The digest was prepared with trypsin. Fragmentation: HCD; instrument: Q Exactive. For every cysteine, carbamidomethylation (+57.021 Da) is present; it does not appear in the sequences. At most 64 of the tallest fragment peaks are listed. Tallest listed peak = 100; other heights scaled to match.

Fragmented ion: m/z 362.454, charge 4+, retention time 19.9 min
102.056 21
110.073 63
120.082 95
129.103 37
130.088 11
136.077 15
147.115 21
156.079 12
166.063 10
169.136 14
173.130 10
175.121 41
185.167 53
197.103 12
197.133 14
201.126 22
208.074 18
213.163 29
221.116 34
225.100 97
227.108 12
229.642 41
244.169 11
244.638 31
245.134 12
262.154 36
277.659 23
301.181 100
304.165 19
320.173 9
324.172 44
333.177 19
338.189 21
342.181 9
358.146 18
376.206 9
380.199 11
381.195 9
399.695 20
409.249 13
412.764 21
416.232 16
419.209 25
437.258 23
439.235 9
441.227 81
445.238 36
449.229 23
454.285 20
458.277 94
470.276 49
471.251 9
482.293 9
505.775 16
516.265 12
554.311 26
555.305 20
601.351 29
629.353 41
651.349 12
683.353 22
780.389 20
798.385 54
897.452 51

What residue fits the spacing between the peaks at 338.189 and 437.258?
A residue mass of 99.068, that of valine (V), matches the observed gap of 99.069.

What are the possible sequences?
ISHVIVDEIHER
Estimated confidence: secure

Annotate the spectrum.
175.121 -> y1; 304.165 -> y2; 441.227 -> y3; 221.116 -> y3^2; 554.311 -> y4; 277.659 -> y4^2; 683.353 -> y5; 342.181 -> y5^2; 798.385 -> y6; 399.695 -> y6^2; 897.452 -> y7; 449.229 -> y7^2; 505.775 -> y8^2; 555.305 -> y9^2; 416.232 -> y10^3; 445.238 -> y11^3; 201.126 -> b2; 338.189 -> b3; 437.258 -> b4; 333.177 -> y5-H2O^2; 320.173 -> b3-H2O; 173.130 -> a2; 324.172 -> internal-SHV; 380.199 -> internal-EIH; 102.056 -> immonium E; 110.073 -> immonium H

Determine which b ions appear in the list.
b2, b3 and b4.

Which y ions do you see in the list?
y1, y2, y3, y4, y5, y6, y7, y8, y9, y10 and y11.